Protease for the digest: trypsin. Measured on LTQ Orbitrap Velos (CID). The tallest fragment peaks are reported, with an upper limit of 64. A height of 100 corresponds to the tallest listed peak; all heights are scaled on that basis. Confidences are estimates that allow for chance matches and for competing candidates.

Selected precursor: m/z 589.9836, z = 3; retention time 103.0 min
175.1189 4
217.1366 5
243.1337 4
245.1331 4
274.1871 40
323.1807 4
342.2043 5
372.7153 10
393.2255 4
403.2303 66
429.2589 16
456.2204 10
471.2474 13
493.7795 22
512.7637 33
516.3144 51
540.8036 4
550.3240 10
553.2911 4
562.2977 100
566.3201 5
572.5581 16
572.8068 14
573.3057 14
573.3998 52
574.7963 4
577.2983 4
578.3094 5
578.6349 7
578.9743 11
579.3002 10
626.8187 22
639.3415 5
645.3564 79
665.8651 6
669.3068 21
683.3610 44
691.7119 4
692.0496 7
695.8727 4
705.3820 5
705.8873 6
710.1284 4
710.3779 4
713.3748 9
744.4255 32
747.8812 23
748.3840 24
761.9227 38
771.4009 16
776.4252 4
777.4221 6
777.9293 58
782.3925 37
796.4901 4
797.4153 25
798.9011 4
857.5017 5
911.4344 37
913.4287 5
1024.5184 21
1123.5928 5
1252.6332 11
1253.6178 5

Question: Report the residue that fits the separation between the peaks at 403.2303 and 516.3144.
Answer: Here the gap is 113.0841, a match for leucine or isoleucine (L/I) with its residue mass of 113.0841.

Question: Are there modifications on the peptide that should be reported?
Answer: No reportable modification.

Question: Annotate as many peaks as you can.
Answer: 175.1189 y1, 243.1337 int(EL), 274.1871 y2, 323.1807 y5^2, 342.2043 int(ELV), 372.7153 y6^2, 403.2303 y3, 429.2589 y7^2, 471.2474 int(ELVE), 493.7795 y8^2, 516.3144 y4, 550.3240 y9^2, 645.3564 y5, 669.3068 b6, 744.4255 y6, 777.4221 y13^2, 782.3925 b7, 857.5017 y7, 911.4344 b8, 1024.5184 b9, 1123.5928 b10, 1252.6332 b11

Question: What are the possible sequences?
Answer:
  VDDPELLELVELEVR 0.99